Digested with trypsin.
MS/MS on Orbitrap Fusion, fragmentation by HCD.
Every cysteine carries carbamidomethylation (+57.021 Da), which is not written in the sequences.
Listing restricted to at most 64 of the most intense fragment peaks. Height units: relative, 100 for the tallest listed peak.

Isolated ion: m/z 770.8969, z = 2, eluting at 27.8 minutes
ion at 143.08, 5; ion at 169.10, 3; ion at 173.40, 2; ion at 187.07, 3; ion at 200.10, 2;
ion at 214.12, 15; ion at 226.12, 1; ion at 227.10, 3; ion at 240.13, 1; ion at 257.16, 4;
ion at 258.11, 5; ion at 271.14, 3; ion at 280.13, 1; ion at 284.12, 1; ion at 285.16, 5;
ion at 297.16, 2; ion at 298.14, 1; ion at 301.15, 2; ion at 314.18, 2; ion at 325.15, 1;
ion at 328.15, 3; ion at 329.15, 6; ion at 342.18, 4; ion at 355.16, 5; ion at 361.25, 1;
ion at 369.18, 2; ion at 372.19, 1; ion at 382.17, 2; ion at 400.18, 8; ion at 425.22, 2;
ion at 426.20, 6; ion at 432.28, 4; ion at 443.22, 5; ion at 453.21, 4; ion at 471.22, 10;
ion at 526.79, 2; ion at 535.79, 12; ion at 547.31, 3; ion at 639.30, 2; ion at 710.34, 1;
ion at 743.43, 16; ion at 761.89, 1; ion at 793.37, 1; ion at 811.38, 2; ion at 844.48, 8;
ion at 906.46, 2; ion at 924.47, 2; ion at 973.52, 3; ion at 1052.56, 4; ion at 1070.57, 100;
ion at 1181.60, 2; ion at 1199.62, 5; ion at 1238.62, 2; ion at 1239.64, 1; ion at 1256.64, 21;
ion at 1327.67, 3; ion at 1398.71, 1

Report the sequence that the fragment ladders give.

The 2+ precursor at m/z 770.8969 corresponds to a neutral mass of 1539.779 Da.

y-ion series, C-terminus onward, starting at 19.018 (water plus a proton):
y? 361.25: +342.23 = a gap, left open
y? 432.28: +71.03 = A
y? 547.31: +115.03 = D
y? 743.43: +196.12 = a gap, perhaps P + V
y? 844.48: +101.05 = T
y? 973.52: +129.04 = E
y? 1070.57: +97.05 = P
y? 1199.62: +129.05 = E
y? 1256.64: +57.02 = G
y? 1327.67: +71.03 = A
y? 1398.71: +71.04 = A
Remainder from the last y ion to MH+: 142.08 = possibly A + A

In the b series, reading runs from the N-terminus and begins at a proton (1.007):
b2 143.08: +142.07 = possibly A + A
b3 214.12: +71.04 = A
b4 285.16: +71.04 = A
b5 342.18: +57.02 = G
b6 471.22: +129.04 = E

From these steps alone: <gap 142.07>AAGEPET<gap 196.12>DA<gap 342.23>.

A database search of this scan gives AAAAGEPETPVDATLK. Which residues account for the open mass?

- AA: calculated 142.074, observed 142.07
- PV: calculated 196.121, observed 196.12
- TLK: calculated 342.227, observed 342.23
Peptide mass: 1539.778 Da (calculated).

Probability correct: 99%
Peak annotations: 1070.57 (y10), 1256.64 (y12), 743.43 (y7), 214.12 (b3), 535.79 (y10(2+)), 471.22 (b6), 844.48 (y8), 329.15 (int(AAGE)), 443.22 (a6), 285.16 (b4), 258.11 (int(AGE)), 143.08 (b2), 1199.62 (y11), 355.16 (int(AGEP)), 432.28 (y4), 1052.56 (y10-H2O), 453.21 (b6-H2O), 342.18 (b5), 257.16 (a4), 1327.67 (y13), 547.31 (y5), 973.52 (y9), 227.10 (int(EP)), 328.15 (int(PET)), 187.07 (int(GE)), 271.14 (int(AAAG)), 314.18 (a5), 526.79 (y10-H2O(2+)), 639.30 (int(PETPVD)), 1181.60 (y11-H2O), 1238.62 (y12-H2O), 200.10 (int(AAG)), 284.12 (int(GEP)), 361.25 (y3), 1398.71 (y14), 761.89 (prec-H2O(2+))